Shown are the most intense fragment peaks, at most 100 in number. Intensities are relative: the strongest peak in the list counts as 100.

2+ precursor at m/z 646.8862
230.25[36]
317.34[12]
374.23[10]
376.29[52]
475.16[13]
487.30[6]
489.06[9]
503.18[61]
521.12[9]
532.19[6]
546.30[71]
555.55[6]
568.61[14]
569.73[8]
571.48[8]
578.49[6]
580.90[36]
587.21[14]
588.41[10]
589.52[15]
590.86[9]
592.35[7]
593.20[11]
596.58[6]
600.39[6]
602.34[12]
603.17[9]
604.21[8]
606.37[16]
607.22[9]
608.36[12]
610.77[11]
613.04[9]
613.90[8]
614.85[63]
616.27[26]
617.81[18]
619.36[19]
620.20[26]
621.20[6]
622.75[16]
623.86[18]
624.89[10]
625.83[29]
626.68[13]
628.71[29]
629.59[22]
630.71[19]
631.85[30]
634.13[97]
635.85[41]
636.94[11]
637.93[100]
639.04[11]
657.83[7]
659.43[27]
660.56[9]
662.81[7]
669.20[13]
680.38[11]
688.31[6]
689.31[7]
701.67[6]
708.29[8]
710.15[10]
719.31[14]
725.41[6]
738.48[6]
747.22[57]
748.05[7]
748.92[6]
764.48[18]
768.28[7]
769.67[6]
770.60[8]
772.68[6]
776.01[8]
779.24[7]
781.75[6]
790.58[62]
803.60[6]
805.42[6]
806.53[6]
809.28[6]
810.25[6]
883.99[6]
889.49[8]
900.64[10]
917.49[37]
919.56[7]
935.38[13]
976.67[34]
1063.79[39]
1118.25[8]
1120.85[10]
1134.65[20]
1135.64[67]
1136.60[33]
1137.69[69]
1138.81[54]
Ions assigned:
- 376.29: y1
- 546.30: y2
- 659.43: y3
- 790.58: y4
- 919.56: y5
- 976.67: y6
- 489.06: y6(2+)
- 317.34: b1
- 374.23: b2
- 503.18: b3
- 634.13: b4
- 747.22: b5
- 917.49: b6
- 616.27: b4-H2O
- 475.16: a3
- 889.49: a6
- 637.93: prec-H2O(2+)
- 660.56: y3 13C
- 748.05: b5 13C
Sequences that fit:
* (+229.16)-SGEMIK(+42.01)K(+229.16), probability 0.99
Chemical formula: C51[13C]8H103N11[15N]2O16S
Calculated monoisotopic mass: 1291.7576 Da
Intensity explained: 36%
Backbone bonds with an ion: 6 of 6
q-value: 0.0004
Source protein: Far upstream element-binding protein 2 (KHSRP, Q92945)
Organism: Homo sapiens
Neutral mass: 1291.758 Da
Order not shown by the fragments: none

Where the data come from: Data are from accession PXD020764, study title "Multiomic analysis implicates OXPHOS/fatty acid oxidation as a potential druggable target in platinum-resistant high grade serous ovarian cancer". The sample is from Homo sapiens. Sample details: material: cells; health: high grade serous ovarian cancer; extract: acetyl-lysine peptide enrichment (acetylome); multiplexed conditions: cell line pairs (platinum-sensitive and resistant), carboplatin 8 h, 24 h or vehicle, plus bridge channel. Digestion: trypsin. The instrument was Orbitrap Fusion, and the fragmentation method was CID. MS2 resolution: low (0.5 m/z tolerance).